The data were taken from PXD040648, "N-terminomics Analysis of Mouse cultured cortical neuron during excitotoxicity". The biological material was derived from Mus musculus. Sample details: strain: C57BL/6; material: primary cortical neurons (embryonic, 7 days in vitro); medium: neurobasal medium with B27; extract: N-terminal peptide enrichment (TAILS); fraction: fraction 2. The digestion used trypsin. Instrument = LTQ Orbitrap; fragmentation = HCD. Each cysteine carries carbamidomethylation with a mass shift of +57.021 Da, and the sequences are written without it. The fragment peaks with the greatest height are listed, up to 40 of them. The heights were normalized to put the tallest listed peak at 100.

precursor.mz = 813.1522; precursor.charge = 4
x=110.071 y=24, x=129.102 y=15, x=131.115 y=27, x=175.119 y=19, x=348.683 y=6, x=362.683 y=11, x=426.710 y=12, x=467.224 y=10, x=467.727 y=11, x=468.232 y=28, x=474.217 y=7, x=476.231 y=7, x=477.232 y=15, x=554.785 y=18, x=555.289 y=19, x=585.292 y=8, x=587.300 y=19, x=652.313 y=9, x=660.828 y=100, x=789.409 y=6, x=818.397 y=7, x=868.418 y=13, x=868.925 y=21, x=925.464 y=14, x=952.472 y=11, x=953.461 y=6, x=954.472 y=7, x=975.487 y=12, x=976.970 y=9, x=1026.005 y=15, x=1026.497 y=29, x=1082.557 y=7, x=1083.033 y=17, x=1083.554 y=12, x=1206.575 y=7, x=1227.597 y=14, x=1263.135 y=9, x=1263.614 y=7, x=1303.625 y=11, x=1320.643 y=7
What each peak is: 175.119 = y_1, 789.409 = y_6, 952.472 = y_7, 554.785 = y_8^2, 1320.643 = y_10, 660.828 = y_10^2, 868.418 = y_14^2, 975.487 = y_16^2, 1026.005 = y_17^2, 1082.557 = y_18^2, 818.397 = y_21^3, 925.464 = y_24^3, 476.231 = b_4, 468.232 = y_7-NH3^2, 1206.575 = y_9-NH3, 1303.625 = y_10-NH3, 652.313 = y_10-NH3^2, 110.071 = imm H, 555.289 = y_8^2 isotope, 868.925 = y_14^2 isotope
Candidate peptides:
#1 [Dimethyl:2H(4)]-QEEGLHAGTMLTTLTAQDPDRYMQQNIR | about even, 40%
Measured neutral mass: 3248.580 Da